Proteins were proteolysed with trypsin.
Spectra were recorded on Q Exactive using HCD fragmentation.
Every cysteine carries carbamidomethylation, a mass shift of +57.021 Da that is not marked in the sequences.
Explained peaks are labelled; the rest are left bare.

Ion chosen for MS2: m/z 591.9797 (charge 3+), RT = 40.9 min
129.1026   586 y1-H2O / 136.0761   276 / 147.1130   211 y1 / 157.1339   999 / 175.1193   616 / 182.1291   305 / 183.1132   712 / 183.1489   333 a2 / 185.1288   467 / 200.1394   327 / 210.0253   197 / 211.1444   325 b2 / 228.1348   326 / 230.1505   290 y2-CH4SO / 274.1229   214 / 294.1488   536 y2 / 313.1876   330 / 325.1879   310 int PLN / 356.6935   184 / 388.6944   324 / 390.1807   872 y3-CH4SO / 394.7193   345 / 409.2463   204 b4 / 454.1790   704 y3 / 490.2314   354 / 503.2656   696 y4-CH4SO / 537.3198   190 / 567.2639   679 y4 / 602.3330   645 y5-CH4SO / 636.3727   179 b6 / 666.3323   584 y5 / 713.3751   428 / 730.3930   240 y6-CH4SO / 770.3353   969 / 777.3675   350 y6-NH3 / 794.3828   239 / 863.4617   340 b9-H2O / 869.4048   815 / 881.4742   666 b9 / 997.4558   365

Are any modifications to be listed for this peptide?
Yes. Modification list: oxidation on M15.

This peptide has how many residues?
The peptide has 16 residues.

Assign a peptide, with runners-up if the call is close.
IPTPLNTSGVQVICM[Oxidation]K
ID confidence: very high, 99%

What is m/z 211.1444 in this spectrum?
m/z 211.1444 is labelled b2, which refers to the first 2 residues (IP), charge 1+.

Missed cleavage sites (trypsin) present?
It has none.

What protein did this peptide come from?
AP-2 complex subunit mu (AP2M1, Q96CW1), residues 324 to 339.